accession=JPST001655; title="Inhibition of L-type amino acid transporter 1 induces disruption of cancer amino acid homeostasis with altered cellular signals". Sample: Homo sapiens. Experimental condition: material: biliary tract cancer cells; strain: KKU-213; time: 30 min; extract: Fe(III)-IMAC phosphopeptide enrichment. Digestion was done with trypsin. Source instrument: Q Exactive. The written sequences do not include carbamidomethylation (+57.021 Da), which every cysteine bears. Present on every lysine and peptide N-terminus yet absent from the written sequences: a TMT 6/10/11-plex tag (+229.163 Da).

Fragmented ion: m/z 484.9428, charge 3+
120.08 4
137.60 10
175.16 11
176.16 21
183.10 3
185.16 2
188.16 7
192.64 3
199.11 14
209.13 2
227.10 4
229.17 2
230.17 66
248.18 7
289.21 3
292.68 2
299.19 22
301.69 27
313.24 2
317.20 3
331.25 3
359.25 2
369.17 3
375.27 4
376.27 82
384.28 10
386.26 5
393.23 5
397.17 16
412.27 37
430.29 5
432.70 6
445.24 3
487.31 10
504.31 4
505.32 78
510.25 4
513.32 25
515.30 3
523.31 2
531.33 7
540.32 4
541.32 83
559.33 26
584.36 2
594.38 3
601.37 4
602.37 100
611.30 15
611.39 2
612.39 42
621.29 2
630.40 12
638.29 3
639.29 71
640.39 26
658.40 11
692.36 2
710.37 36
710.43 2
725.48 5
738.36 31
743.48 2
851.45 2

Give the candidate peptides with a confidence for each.
1) S(+79.97)LEVIPEK, secure

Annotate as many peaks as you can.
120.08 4 none
137.60 10 none
175.16 11 none
176.16 21 none
183.10 3 none
185.16 2 none
188.16 7 none
192.64 3 none
199.11 14 internal PE-CO
209.13 2 none
227.10 4 internal PE
229.17 2 none
230.17 66 cleaved tag
248.18 7 none
289.21 3 none
292.68 2 y3-H2O 2+
299.19 22 none
301.69 27 y3 2+
313.24 2 none
317.20 3 none
331.25 3 none
359.25 2 y1-NH3
369.17 3 a1
375.27 4 none
376.27 82 y1
384.28 10 none
386.26 5 none
393.23 5 none
397.17 16 b1
412.27 37 b2-H3PO4
430.29 5 none
432.70 6 none
445.24 3 none
487.31 10 y2-H2O
504.31 4 none
505.32 78 y2
510.25 4 b2
513.32 25 none
515.30 3 none
523.31 2 none
531.33 7 none
540.32 4 none
541.32 83 b3-H3PO4
559.33 26 none
584.36 2 y3-H2O
594.38 3 none
601.37 4 none
602.37 100 y3
611.30 15 a3
611.39 2 none
612.39 42 none
621.29 2 b3-H2O
630.40 12 none
638.29 3 none
639.29 71 b3
640.39 26 b4-H3PO4
658.40 11 none
692.36 2 none
710.37 36 a4
710.43 2 none
725.48 5 none
738.36 31 b4
743.48 2 none
851.45 2 b5

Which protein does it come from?
Inactive phospholipase C-like protein 2 (PLCL2, Q9UPR0), residues 1113 to 1120.